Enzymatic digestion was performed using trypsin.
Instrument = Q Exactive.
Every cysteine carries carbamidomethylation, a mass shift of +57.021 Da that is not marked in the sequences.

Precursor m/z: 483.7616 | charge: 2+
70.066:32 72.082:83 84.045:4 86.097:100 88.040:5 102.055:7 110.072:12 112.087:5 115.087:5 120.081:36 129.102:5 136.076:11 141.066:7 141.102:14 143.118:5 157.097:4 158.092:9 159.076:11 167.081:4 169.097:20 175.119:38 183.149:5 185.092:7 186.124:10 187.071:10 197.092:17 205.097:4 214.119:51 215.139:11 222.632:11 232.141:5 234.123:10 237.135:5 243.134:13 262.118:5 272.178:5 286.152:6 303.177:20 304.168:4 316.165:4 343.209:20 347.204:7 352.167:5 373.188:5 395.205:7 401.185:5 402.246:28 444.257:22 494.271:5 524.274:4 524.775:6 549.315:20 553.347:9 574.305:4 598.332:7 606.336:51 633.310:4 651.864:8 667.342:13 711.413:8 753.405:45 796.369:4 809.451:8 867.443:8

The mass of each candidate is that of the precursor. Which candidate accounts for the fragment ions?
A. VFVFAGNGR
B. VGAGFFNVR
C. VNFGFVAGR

C; VNFGFVAGR.

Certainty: secure
Ion assignments: y1 (175.119), y2 (232.141), y3 (303.177), y4 (402.246), y5 (549.315), y6 (606.336), y7 (753.405), y8 (867.443), b2 (214.119), y1-NH3 (158.092), y3-NH3 (286.152), b2-NH3 (197.092), b4-NH3 (401.185), a2 (186.124), FG internal (205.097), NF-CO internal (234.123), NF internal (262.118), GFV internal (304.168), FGF internal (352.167), imm. V (72.082), imm. R-NH3 (112.087), imm. F (120.081)